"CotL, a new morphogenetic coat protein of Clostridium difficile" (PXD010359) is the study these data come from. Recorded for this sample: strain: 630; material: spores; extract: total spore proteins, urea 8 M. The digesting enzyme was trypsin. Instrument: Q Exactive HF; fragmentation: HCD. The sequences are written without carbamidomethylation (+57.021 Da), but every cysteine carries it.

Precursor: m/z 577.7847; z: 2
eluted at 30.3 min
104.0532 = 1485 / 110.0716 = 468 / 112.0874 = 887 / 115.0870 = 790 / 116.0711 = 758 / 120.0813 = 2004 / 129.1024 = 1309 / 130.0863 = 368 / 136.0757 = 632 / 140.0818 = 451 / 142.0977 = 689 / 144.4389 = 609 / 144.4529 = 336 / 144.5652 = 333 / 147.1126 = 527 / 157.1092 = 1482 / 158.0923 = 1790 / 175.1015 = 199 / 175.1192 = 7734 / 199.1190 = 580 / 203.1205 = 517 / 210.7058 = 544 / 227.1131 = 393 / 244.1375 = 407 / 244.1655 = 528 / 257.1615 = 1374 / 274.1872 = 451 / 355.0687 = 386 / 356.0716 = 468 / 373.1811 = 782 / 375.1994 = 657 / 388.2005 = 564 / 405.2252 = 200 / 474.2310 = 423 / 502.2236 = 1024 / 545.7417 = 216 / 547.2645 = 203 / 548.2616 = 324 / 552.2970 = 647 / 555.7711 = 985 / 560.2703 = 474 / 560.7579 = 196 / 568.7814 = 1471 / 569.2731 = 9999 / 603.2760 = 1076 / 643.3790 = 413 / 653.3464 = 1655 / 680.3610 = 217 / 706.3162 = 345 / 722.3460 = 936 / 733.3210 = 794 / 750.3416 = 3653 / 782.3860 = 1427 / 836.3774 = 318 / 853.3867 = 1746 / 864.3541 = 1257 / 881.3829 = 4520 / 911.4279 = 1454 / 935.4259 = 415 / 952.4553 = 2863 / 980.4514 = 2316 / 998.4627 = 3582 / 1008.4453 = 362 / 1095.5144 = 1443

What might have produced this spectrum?
1. RSEETFMVR - 0.99

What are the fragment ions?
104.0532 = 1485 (imm(M)) / 110.0716 = 468 (unknown) / 112.0874 = 887 (imm(R-17)) / 115.0870 = 790 (unknown) / 116.0711 = 758 (unknown) / 120.0813 = 2004 (imm(F)) / 129.1024 = 1309 (unknown) / 130.0863 = 368 (unknown) / 136.0757 = 632 (unknown) / 140.0818 = 451 (unknown) / 142.0977 = 689 (unknown) / 144.4389 = 609 (unknown) / 144.4529 = 336 (unknown) / 144.5652 = 333 (unknown) / 147.1126 = 527 (unknown) / 157.1092 = 1482 (y1-18) / 158.0923 = 1790 (y1-17) / 175.1015 = 199 (unknown) / 175.1192 = 7734 (y1) / 199.1190 = 580 (unknown) / 203.1205 = 517 (unknown) / 210.7058 = 544 (unknown) / 227.1131 = 393 (b2-17) / 244.1375 = 407 (b2) / 244.1655 = 528 (unknown) / 257.1615 = 1374 (y2-17) / 274.1872 = 451 (y2) / 355.0687 = 386 (unknown) / 356.0716 = 468 (unknown) / 373.1811 = 782 (b3) / 375.1994 = 657 (unknown) / 388.2005 = 564 (y3-17) / 405.2252 = 200 (y3) / 474.2310 = 423 (a4) / 502.2236 = 1024 (b4) / 545.7417 = 216 (unknown) / 547.2645 = 203 (unknown) / 548.2616 = 324 (unknown) / 552.2970 = 647 (y4) / 555.7711 = 985 (unknown) / 560.2703 = 474 (unknown) / 560.7579 = 196 (unknown) / 568.7814 = 1471 (p-18(2+)) / 569.2731 = 9999 (p-17(2+)) / 603.2760 = 1076 (b5) / 643.3790 = 413 (unknown) / 653.3464 = 1655 (y5) / 680.3610 = 217 (unknown) / 706.3162 = 345 (unknown) / 722.3460 = 936 (a6) / 733.3210 = 794 (b6-17) / 750.3416 = 3653 (b6) / 782.3860 = 1427 (y6) / 836.3774 = 318 (unknown) / 853.3867 = 1746 (a7) / 864.3541 = 1257 (b7-17) / 881.3829 = 4520 (b7) / 911.4279 = 1454 (y7) / 935.4259 = 415 (unknown) / 952.4553 = 2863 (a8) / 980.4514 = 2316 (b8) / 998.4627 = 3582 (y8) / 1008.4453 = 362 (unknown) / 1095.5144 = 1443 (unknown)

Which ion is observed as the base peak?
m/z: 569.2731 | Ion: p-17(2+) | Description: the whole peptide after loss of ammonia

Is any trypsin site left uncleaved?
Yes; the enzyme missed 1, after R1.

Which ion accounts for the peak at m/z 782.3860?
m/z 782.3860 is y6: the last 6 residues (ETFMVR), charge 1+.

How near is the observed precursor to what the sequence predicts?
With a calculated m/z of 577.7848, the error comes to -0.1 ppm.